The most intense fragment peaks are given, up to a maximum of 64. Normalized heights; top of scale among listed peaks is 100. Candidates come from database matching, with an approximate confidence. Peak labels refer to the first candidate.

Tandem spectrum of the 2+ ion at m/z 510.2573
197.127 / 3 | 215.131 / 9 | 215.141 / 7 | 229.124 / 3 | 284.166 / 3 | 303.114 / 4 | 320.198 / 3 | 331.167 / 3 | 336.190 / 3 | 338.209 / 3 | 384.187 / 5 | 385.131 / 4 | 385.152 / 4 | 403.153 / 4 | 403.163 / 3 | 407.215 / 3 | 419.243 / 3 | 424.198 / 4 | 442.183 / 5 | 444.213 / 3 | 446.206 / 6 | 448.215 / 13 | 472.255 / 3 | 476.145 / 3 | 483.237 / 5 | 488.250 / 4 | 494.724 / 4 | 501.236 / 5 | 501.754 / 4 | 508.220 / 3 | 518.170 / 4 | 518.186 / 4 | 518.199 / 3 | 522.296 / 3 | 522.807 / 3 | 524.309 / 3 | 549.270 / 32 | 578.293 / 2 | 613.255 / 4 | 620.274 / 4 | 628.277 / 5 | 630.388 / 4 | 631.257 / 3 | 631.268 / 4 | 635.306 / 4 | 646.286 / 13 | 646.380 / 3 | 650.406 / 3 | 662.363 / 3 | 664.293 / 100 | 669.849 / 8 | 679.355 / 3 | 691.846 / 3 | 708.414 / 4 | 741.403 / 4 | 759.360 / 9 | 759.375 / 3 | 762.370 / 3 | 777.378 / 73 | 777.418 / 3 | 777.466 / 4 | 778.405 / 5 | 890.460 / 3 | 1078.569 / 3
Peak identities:
448.22: y(3)
549.27: y(4)
664.29: y(5)
777.38: y(6)
890.46: y(7)
646.29: y(5)-H2O
759.36: y(6)-H2O
338.21: b(3)-H2O
215.14: a(2)
385.15: int DTW-H2O
403.16: int DTW
518.19: int DTWD
Peptide call: ELIDTWDK
How sure: 99%
Modifications: none | Elemental formula: C46H70N10O16 | Monoisotopic mass: 1018.4971 Da | Mass error: +2.9 ppm | Species: Candidatus Lokiarchaeum

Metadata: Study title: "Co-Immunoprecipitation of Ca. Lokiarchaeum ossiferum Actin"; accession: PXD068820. Origin (species): Candidatus Lokiarchaeum ossiferum. The study asks which proteins interact with the archaeal actin homologue (Lokiactin) in the Asgard archaeon Candidatus Lokiarchaeum ossiferum, as part of work on actin-dependent protrusion dynamics and crawling motility. Formaldehyde-crosslinked enrichment cultures were lysed, and Lokiactin complexes were immunoprecipitated with an anti-Lokiactin antibody, with IgG beads as the negative control, in replicate pull-downs. Sample conditions: material: formaldehyde-crosslinked cell lysate; treatment: anti-Lokiactin antibody pull-down; extract: immunoprecipitation, on-bead digest. Peptides were generated by digestion with trypsin. Instrument used: timsTOF HT.